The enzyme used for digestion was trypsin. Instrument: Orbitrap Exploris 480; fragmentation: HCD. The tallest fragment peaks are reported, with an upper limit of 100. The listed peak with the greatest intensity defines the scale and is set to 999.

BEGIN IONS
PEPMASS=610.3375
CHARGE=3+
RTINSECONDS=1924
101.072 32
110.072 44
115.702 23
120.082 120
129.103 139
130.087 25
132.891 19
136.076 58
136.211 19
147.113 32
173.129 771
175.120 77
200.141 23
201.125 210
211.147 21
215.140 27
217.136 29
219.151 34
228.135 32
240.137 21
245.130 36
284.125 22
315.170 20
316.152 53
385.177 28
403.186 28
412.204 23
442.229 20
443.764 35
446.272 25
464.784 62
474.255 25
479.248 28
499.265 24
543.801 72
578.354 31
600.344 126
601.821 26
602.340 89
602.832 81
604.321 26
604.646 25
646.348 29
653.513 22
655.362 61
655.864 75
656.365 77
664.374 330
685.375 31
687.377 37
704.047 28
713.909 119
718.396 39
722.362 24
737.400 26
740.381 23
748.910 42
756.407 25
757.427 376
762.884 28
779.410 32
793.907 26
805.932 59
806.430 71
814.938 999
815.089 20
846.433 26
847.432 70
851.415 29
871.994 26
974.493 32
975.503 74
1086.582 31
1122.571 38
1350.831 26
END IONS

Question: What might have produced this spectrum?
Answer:
* SLDSVQLAELAEEIRR | 99%

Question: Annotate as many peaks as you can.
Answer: 101.072 Imm-Q, 173.129 a2, 175.120 y1, 200.141 int(VQ-CO), 201.125 b2, 228.135 int(VQ), 315.170 int(SVQ), 316.152 b3, 385.177 b4-H2O, 403.186 b4, 442.229 int(QLAE), 443.764 y7^2, 543.801 y9^2, 600.344 y10^2, 655.362 y11-H2O^2, 655.864 y11-NH3^2, 656.365 y11-NH3^2 iso1, 664.374 y11^2, 713.909 y12^2, 748.910 y13-NH3^2, 756.407 y6-NH3, 757.427 y13^2, 805.932 y14-H2O^2, 806.430 y14-NH3^2, 814.938 y14^2

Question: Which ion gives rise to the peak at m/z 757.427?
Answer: The annotation at m/z 757.427 is y13^2, which stands for the last 13 residues (SVQLAELAEEIRR), charge 2+.

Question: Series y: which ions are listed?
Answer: y1, y7, y9, y10, y11, y12, y13 and y14.

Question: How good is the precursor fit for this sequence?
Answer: Taking 610.3303 as the calculated m/z, the error equals +11.8 ppm.

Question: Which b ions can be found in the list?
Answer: b2, b3 and b4.